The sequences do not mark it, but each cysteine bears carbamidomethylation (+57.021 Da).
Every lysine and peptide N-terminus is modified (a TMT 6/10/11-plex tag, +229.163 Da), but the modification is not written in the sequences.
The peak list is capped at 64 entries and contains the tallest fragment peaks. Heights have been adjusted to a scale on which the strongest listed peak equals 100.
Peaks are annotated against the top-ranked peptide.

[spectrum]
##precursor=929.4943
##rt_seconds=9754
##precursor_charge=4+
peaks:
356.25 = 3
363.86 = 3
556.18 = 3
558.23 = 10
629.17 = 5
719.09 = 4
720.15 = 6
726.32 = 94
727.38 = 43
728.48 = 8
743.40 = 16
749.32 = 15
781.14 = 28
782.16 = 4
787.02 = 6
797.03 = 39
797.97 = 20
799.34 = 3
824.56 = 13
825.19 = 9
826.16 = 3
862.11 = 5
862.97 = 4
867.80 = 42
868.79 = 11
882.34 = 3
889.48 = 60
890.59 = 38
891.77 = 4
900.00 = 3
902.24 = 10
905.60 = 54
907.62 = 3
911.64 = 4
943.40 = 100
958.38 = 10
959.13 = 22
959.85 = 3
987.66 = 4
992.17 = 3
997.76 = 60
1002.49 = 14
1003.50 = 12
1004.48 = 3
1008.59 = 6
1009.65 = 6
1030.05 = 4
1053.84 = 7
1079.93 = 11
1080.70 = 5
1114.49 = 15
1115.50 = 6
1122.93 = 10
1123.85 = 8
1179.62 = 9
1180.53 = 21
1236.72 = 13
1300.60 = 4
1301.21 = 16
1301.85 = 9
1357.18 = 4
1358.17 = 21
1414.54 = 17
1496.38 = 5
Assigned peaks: 558.23 y5, 629.17 y6, 726.32 y7, 363.86 y7++, 889.48 y8, 1002.49 y9, 1008.59 b6, 797.03 b11++, 902.24 b13++, 958.38 b14++, 1079.93 b17++, 1122.93 b18++, 1179.62 b19++, 1300.60 b21++, 1357.18 b22++, 727.38 y7 13C, 890.59 y8 13C, 1003.50 y9 13C
Match: QSM[Oxidation]QQCDSLLRPLLGGQSLLELIYPAPTANR [99%]
Mods: oxidation on M3
Formula: C158[13C]4H269N44[15N]O50S2
Monoisotopic mass: 3713.9436 Da
Precursor error: +1.2 ppm
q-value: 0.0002
Protein match: Narbonolide/10-deoxymethynolide synthase PikA1 (PAPYR_8948, A0ABQ8U9J5)
Order not fixed by the main ion series: Q1-C6, D7-R11, P12-L13, G15-Q17, L20-E21, P27-R31

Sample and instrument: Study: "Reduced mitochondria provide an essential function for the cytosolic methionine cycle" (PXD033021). Sample: Paratrimastix pyriformis. The sample: material: cells; tmt channels: differential centrifugation subcellular fractions (LOPIT). The protein sample was treated with trypsin for digestion. Spectra were acquired by CID fragmentation; the instrument was Orbitrap Fusion. Expect fragment mass errors of up to 0.5 m/z.